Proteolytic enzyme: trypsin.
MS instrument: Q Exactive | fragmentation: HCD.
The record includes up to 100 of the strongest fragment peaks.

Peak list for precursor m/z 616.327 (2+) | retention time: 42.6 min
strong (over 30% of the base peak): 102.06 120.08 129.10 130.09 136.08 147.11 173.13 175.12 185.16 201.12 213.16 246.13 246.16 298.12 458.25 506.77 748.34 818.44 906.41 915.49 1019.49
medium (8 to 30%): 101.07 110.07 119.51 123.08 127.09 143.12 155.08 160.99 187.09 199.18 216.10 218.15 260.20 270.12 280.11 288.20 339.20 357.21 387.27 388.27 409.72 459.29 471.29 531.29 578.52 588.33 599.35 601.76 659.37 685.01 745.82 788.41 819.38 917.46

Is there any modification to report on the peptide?
Yes. Mods: carbamidomethylation on C7.

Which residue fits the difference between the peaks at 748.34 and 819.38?
For a gap of 71.04, the match is alanine (A), with residue mass 71.04.

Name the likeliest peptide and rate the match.
VLLSAGC[Carbamidomethyl]AVDAR (99%)

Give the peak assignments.
b(2) 213.16 | a(2) 185.16 | y(9) 906.41 | y(1) 175.12 | y(2) 246.16 | y(10) 1019.49 | y(7) 748.34 | y(8) 819.38 | y(5) 531.29 | int(SAG) 216.10

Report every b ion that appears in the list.
b2.

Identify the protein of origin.
E3 ubiquitin-protein ligase MIB2 (Mib2, Q8R516), residues 532 to 543.